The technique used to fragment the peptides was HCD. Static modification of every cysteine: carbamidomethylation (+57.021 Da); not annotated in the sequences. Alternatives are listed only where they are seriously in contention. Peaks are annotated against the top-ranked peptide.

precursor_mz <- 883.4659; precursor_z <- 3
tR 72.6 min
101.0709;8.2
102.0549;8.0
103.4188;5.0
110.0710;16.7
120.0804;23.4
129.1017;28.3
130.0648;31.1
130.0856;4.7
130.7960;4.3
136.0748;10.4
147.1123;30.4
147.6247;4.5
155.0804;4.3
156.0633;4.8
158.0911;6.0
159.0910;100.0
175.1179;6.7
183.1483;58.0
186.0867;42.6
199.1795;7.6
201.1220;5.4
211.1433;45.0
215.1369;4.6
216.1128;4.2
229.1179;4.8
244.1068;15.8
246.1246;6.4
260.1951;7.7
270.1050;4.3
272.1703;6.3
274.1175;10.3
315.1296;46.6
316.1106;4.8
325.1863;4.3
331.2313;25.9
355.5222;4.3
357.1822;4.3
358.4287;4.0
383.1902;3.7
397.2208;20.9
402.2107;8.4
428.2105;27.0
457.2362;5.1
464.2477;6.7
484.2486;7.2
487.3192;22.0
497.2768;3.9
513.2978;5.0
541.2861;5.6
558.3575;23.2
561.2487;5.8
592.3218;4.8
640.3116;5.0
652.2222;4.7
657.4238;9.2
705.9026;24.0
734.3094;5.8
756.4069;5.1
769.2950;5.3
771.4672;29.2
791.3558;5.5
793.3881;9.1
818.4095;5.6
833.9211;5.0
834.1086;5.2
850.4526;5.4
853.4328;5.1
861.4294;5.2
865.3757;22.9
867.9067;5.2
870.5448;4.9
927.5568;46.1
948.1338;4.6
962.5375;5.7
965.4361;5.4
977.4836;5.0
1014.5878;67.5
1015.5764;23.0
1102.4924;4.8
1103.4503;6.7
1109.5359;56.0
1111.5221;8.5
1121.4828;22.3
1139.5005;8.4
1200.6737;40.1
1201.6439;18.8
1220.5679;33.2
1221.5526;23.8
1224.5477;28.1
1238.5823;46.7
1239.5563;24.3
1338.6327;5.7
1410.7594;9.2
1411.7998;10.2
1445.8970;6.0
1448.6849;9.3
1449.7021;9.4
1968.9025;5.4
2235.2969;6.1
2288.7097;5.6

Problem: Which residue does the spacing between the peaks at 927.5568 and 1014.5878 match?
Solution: The difference is 87.0310, which corresponds to serine (S), residue mass 87.0320.

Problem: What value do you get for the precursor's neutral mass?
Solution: First m/z − 1.00728, then × 3: 2647.376 Da.

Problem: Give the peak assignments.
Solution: y1 +K = 147.1123, y2 +L = 260.1951, y3 +A = 331.2313, y5 +GV = 487.3192, y6 +A = 558.3575, y7 +V = 657.4238, y8 +N = 771.4672, y9 +V = 870.5448, y10 +G = 927.5568, y11 +S = 1014.5878, y12 +W = 1200.6737, y14++ +PL = 705.9026, b2 +GW = 244.1068, b7 = 793.3881, b9 +GD = 965.4361, b11 +SS = 1139.5005, b12 +V = 1238.5823, b14 +PL = 1448.6849, y1-H2O = 129.1017, y1-NH3 = 130.0856, y12-NH3++ = 592.3218, b11-H2O = 1121.4828, b11-H2O++ = 561.2487, b12-H2O = 1220.5679, a2 = 216.1128, internal PL-CO = 183.1483, internal PL = 211.1433, internal WS = 274.1175, internal PLW = 397.2208, internal PLWS = 484.2486, imm(E) = 102.0549, imm(H) = 110.0710, imm(W) = 159.0910

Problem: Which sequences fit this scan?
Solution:
* GWIIGEHGDSSVPLWSGVNVAGVALK - 99%

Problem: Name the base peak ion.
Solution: At m/z 159.0910 the ion is imm(W), which denotes the immonium ion of tryptophan.

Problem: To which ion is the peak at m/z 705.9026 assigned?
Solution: It is y14++ at m/z 705.9026: the last 14 residues (PLWSGVNVAGVALK), charge 2+.